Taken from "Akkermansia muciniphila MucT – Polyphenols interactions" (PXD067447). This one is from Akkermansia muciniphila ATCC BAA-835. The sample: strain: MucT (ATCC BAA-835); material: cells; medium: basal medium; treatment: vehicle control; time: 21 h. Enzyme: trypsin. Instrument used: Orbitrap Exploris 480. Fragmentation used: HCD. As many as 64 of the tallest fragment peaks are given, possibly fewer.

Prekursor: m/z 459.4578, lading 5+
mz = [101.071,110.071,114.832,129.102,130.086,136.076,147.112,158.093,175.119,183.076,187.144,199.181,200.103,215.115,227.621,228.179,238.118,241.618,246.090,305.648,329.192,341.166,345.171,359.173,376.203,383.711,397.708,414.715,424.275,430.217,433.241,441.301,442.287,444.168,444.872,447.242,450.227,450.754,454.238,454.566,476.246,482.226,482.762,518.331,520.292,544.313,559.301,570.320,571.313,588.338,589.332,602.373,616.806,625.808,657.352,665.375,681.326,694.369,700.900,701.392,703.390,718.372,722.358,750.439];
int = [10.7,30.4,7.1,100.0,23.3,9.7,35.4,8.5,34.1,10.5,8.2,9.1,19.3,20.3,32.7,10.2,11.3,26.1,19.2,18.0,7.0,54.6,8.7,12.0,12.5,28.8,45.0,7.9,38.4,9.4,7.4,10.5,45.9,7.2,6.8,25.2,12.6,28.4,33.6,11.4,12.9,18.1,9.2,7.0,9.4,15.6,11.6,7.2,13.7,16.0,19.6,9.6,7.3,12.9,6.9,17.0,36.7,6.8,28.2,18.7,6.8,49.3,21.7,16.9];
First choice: RMGHAGAIVAGGKGTAAAKQEALK
Conf.: highly likely
Monoisotopic mass: 2292.2485 Da
Explained intensity: 49%
Backbone bonds with an ion: 10 of 23
From protein: Succinate--CoA ligase [ADP-forming] subunit alpha (sucD, B2UMH4)
Position in protein: 246-269
Protein's organism: Akkermansia muciniphila
Measured neutral mass: 2292.253 Da
Stretches of unproven order: R1-G3, A5-G6, G11-K13, G14-K19, Q20-L23
Peak annotations: 101.071 [imm Q] | 110.071 [imm H] | 129.102 [y1-H2O] | 130.086 [y1-NH3] | 147.112 [y1] | 200.103 [internal-AGA] | 241.618 [b4²⁺] | 305.648 [b6²⁺] | 341.166 [b7²⁺] | 345.171 [b3] | 397.708 [b8²⁺] | 447.242 [b9²⁺] | 454.238 [a4] | 482.226 [b4] | 482.762 [b10²⁺] | 544.313 [y11²⁺] | 570.320 [y5-H2O] | 571.313 [y5-NH3] | 588.338 [y5] | 665.375 [y14²⁺] | 681.326 [b7] | 700.900 [y15²⁺] | 750.439 [y16²⁺]